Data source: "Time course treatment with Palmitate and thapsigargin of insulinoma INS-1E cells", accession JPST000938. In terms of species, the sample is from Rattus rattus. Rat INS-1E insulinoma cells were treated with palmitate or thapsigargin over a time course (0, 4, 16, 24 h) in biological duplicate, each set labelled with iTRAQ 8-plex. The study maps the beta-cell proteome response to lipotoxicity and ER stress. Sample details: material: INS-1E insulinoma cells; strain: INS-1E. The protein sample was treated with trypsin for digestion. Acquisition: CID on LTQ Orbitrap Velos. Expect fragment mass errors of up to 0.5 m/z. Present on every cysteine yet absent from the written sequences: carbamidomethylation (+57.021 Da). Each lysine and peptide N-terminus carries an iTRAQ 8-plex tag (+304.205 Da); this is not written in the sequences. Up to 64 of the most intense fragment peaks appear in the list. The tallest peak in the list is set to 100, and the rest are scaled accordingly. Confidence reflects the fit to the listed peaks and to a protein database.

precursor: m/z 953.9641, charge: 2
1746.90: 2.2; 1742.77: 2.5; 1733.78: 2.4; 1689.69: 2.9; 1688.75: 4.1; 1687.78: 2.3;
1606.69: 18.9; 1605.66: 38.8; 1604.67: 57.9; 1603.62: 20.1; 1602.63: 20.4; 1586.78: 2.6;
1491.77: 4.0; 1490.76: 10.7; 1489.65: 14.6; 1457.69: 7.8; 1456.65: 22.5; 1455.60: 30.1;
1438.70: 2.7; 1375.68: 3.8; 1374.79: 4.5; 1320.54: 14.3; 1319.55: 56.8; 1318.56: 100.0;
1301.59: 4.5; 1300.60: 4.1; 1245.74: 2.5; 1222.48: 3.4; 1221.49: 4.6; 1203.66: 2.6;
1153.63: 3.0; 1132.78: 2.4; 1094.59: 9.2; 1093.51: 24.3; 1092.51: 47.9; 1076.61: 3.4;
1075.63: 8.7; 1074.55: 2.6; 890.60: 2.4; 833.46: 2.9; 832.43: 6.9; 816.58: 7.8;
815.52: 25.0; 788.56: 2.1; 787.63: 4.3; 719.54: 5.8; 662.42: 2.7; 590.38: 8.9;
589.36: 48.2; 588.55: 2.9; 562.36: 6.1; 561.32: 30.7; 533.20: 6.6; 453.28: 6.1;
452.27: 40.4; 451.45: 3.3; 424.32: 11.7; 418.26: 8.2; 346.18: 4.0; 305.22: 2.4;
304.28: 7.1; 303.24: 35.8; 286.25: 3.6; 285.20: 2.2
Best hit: FHPEPYGLEDDQR, probability 99%
Elemental formula: C78[13C]7H123N22[15N]O27 | Precursor error: -1.4 ppm | Protein match: Catenin delta 1 (Ctnnd1, A0ABK0LIE1)
Fragment matches:
y2: 303.24
y3: 418.26
y4: 533.20
y5: 662.42
y7: 832.43
y9: 1092.51
y10: 1221.49
y11: 1318.56
y12: 1455.60
b1: 452.27
b2: 589.36
b4: 815.52
b6: 1075.63
b8: 1245.74
b9: 1374.79
b10: 1489.65
b11: 1604.67
y2-18: 285.20
y2-17: 286.25
y9-18: 1074.55
y10-18: 1203.66
y11-18: 1300.60
y11-17: 1301.59
y12-17: 1438.70
b11-18: 1586.78
a1: 424.32
a2: 561.32
b1 M+1: 453.28
b2 M+1: 590.38
b4 M+1: 816.58
y7 M+1: 833.46
b6 M+1: 1076.61
y9 M+1: 1093.51
y10 M+1: 1222.48
y11 M+1: 1319.55
b9 M+1: 1375.68
y12 M+1: 1456.65
b10 M+1: 1490.76
b11 M+1: 1605.66